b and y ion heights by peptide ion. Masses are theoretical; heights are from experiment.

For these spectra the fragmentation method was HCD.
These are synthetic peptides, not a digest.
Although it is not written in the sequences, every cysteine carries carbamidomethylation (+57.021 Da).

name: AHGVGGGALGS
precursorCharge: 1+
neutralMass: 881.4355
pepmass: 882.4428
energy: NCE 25
masses: [209.103,266.125,276.155,365.193,404.214,422.215,461.235,479.236,518.257,536.258,607.295,617.325,674.347,720.379,777.400,811.406]
heights: [107,181,23,429,21,224,32,155,179,176,668,106,563,999,419,155]
ann: ["b2","b3","y3","b4","y5","b5","y6","b6","y7","b7","b8","y8","y9","b9","b10","y10"]

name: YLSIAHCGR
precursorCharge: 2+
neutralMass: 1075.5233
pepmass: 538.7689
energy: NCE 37
masses: [175.119,232.140,265.119,277.155,300.637,357.179,364.187,392.171,400.695,457.237,529.230,600.267,713.351,800.383,913.467]
heights: [120,47,124,262,121,53,102,185,117,50,331,612,222,999,92]
ann: ["y1","y2","y4++","b2","y5++","y6++","b3","y3","y7++","y8++","y4","y5","y6","y7","y8"]

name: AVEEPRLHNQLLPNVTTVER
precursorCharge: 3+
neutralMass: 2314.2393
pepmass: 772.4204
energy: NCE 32
masses: [171.113,175.119,300.155,403.230,429.198,458.248,466.751,504.278,514.790,523.773,587.802,605.325,644.344,700.886,704.394,795.436,818.437,915.489,932.495,944.032,1028.573,1046.538,1073.074,1141.658,1269.716,1400.765]
heights: [135,116,61,33,24,188,30,32,28,147,769,115,551,106,70,24,71,999,74,103,170,45,92,61,33,58]
ann: ["b2","y1","b3","y3","b4","y8++","b8++","y4","y9++","b9++","b10++","y5","b11++","b12++","y6","b7","y7","y8","b8","y16++","y9","b9","y18++","y10","y11","b12"]

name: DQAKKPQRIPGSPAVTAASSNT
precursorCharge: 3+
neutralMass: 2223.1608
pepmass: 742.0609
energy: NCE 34
masses: [120.066,234.108,244.093,315.130,321.140,408.173,443.225,476.770,479.210,533.312,550.247,571.320,581.838,610.349,651.294,653.865,668.373,702.391,737.910,787.444,796.431,837.968,873.487,909.005,952.521,952.532,996.037,1053.059,1065.616,1219.691,1306.723,1403.775]
heights: [125,320,644,359,73,73,51,54,28,52,15,215,20,36,10,224,12,50,999,893,19,501,532,365,162,162,72,15,65,23,28,13]
ann: ["y1","y2","b2","b3","y3","y4","b4","b8++","y5","b9++","y6","b5","b10++","b11++","y7","b12++","b6","b13++","b14++","b15++","b7","b16++","b17++","b18++","b19++","b8","b20++","b21++","b9","b11","b12","b13"]

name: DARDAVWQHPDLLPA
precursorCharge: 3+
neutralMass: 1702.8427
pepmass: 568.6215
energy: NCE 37
masses: [187.108,407.696,471.725,540.255,588.781,628.305,646.294,702.836,814.384,942.443,1079.502]
heights: [999,35,30,132,109,102,639,119,70,306,162]
ann: ["y2","b7++","b8++","b9++","b10++","b6","b11++","b12++","b7","b8","b9"]

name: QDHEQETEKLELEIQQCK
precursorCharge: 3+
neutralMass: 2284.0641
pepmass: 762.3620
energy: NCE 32
masses: [147.113,244.093,307.143,381.152,435.202,510.194,563.261,619.786,638.253,644.850,676.345,684.307,740.849,759.895,767.295,805.387,824.417,861.913,868.343,888.446,918.471,925.942,952.967,989.971,997.386,1021.497,1047.514,1125.481,1160.598,1288.693]
heights: [243,64,764,157,327,154,539,156,105,201,761,133,81,50,202,999,37,70,136,69,920,60,149,43,460,171,904,60,509,54]
ann: ["y1","b2","y2","b3","y3","b4","y4","b10++","b5","y10++","y5","b11++","b12++","y12++","b6","y6","y13++","b14++","b7","y14++","y7","b15++","y15++","b16++","b8","y16++","y8","b9","y9","y10"]

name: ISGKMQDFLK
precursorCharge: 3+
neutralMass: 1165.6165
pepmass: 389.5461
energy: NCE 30
masses: [147.113,201.123,258.145,260.197,407.265,455.247,483.758,522.292,527.273,650.351,781.391,907.434]
heights: [999,325,48,318,267,165,186,144,484,142,680,98]
ann: ["y1","b2","b3","y2","y3","y7++","y8++","y4","y9++","y5","y6","b8"]

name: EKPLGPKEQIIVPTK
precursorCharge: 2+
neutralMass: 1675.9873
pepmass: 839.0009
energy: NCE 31
masses: [147.113,248.160,258.145,345.213,355.198,444.282,468.282,504.280,525.303,557.366,560.822,605.364,617.364,622.356,661.906,666.898,670.450,710.432,715.424,765.948,774.480,798.508,879.493,927.551,1007.552,1120.636,1152.699,1209.720,1233.720,1322.804,1332.789,1419.857]
heights: [109,98,45,999,16,130,30,10,26,21,43,49,34,10,18,41,7,539,11,11,44,9,11,11,17,37,45,61,89,9,312,53]
ann: ["y1","y2","b2","y3","b3","y4","b4","b9++","b5","y5","b10++","y11++","b11++","b6","y12++","b12++","y6","y13++","b13++","b14++","y14++","y7","b8","y8","b9","b10","y10","y11","b11","y12","b12","y13"]

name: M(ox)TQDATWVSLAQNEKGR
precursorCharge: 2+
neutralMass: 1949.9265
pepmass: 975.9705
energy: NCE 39
masses: [175.119,232.140,249.090,360.235,377.149,489.278,492.176,563.213,603.321,731.379,802.417,915.501,1002.533,1101.601,1287.680,1388.728,1459.765,1574.792]
heights: [211,150,213,298,111,97,144,67,140,112,366,198,999,532,483,267,160,60]
ann: ["y1","y2","b2","y3","b3","y4","b4","b5","y5","y6","y7","y8","y9","y10","y11","y12","y13","y14"]

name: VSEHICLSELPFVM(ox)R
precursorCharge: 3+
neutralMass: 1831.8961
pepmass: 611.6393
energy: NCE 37
masses: [175.119,187.108,322.154,333.176,363.666,421.223,453.209,463.724,566.293,568.291,665.344,726.324,778.428,839.408,907.471,926.440,994.503,1055.483]
heights: [118,15,44,477,41,185,308,28,377,290,999,376,53,215,35,146,12,248]
ann: ["y1","b2","y2","y5++","b6++","y3","b4","b8++","b5","y4","y5","b6","y6","b7","y7","b8","y8","b9"]

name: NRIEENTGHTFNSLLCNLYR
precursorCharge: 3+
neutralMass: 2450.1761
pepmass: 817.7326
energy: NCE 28
masses: [175.119,526.249,576.773,650.307,707.329,725.340,750.845,769.383,838.424,914.433,1034.481,1038.540,1051.492,1152.583,1299.651,1400.699]
heights: [666,940,999,223,811,680,250,586,880,673,545,624,204,776,671,277]
ann: ["y1","b9++","b10++","b11++","b12++","y5","b13++","y12++","y6","b8","y17++","y8","b9","y9","y10","y11"]

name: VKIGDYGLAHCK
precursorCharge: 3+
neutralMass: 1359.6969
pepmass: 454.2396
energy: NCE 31
masses: [147.113,222.605,228.171,258.123,307.143,314.665,338.687,341.255,343.176,398.276,423.740,424.708,444.202,482.221,510.732,513.303,515.240,567.274,628.324,631.322,676.366,685.345,733.388,846.472,848.408,963.435,1020.457,1133.541]
heights: [175,126,395,176,724,128,10,135,160,14,15,558,602,210,776,122,904,999,213,477,16,551,188,36,201,120,396,37]
ann: ["y1","y3++","b2","y4++","y2","y5++","b6++","b3","y6++","b4","b8++","y7++","y3","y8++","y9++","b5","y4","y10++","y5","y11++","b6","y6","b7","b8","y7","y8","y9","y10"]

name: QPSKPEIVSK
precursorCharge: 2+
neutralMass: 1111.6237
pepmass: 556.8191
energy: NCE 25
masses: [147.113,226.119,234.145,333.213,444.263,446.297,492.790,672.393,879.493,887.520,966.525,984.572]
heights: [326,34,698,188,265,198,154,999,37,272,51,37]
ann: ["y1","b2","y2","y3","y8++","y4","y9++","y6","b8","y8","b9","y9"]

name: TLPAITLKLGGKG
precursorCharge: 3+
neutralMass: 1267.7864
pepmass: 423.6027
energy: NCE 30
masses: [204.134,215.139,216.134,261.156,318.177,383.229,387.248,431.261,443.790,479.308,496.313,527.835,559.356,672.440,773.488,886.572,957.609]
heights: [93,477,48,170,246,172,139,317,229,164,81,999,238,259,737,422,269]
ann: ["y2","b2","y5++","y3","y4","b4","y8++","y5","y9++","y10++","b5","y11++","y6","y7","y8","y9","y10"]